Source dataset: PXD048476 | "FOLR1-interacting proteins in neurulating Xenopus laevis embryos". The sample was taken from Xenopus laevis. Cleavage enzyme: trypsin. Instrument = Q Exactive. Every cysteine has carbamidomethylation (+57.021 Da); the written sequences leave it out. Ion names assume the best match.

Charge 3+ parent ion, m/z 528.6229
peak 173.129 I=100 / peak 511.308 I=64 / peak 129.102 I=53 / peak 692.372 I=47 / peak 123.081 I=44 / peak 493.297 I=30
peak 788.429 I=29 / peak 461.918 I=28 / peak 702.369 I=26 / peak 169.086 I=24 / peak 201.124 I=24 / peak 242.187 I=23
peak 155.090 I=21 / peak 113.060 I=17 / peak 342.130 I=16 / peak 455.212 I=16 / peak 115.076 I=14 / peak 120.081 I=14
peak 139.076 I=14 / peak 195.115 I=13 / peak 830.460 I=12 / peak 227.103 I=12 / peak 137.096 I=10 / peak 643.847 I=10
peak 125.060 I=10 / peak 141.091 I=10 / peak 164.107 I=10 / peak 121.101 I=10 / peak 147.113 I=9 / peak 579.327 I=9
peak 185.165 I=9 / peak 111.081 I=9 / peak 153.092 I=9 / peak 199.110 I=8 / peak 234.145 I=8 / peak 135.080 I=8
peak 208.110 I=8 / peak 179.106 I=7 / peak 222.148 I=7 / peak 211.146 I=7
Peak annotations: 129.10 = y1-H2O, 147.11 = y1, 173.13 = a2, 201.12 = b2, 234.15 = y2, 342.13 = int PED, 455.21 = int PEDL, 461.92 = y12+++, 579.33 = y10++, 643.85 = y11++, 692.37 = y12++, 702.37 = y6, 830.46 = y7
Best match: TVPEDLVKPEELSK
Chance of being right: 0.99
PTMs: none | Elemental formula: C70H118N16O25 | Calculated mass: 1582.8454 Da | Matched intensity: 45% | Bond coverage: 7 of 13 | Precursor neutral mass: 1582.847 Da | Order taken from the database: T1-V2, D5-V7, P9-L12